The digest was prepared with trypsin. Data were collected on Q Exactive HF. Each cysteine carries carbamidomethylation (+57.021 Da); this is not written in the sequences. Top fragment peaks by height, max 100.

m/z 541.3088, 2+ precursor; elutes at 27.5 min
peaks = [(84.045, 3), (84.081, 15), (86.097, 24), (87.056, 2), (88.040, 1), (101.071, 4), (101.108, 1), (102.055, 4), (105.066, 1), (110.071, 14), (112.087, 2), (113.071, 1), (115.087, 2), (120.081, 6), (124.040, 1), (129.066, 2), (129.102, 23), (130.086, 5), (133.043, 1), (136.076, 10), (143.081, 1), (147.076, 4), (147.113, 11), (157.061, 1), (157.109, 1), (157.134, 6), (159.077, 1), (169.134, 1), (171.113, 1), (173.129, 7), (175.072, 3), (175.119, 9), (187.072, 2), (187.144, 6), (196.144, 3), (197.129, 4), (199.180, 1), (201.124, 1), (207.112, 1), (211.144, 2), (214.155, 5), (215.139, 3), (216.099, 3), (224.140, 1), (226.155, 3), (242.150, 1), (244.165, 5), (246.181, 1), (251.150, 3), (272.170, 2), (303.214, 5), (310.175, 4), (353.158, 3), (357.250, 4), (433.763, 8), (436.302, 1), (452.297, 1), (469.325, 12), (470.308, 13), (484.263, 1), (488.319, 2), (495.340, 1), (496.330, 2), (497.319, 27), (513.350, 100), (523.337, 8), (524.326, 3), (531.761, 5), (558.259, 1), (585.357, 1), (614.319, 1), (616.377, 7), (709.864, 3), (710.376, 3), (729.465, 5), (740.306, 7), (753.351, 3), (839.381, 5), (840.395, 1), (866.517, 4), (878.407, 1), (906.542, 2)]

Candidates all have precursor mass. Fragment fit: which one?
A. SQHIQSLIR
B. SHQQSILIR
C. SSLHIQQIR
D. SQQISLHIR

Selected: A, SQHIQSLIR.

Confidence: confident, 99%
Ion assignments: 86.10 immonium L/I; 110.07 immonium H; 470.31 y4-H2O+; 175.12 y1+; 433.76 y7++; 616.38 y5+; 729.47 y6+; 866.52 y7+; 101.07 immonium Q; 84.05 immonium Q-NH3; 216.10 b2+; 353.16 b3+; 488.32 y4+; 112.09 immonium R-NH3; 157.11 y1-H2O+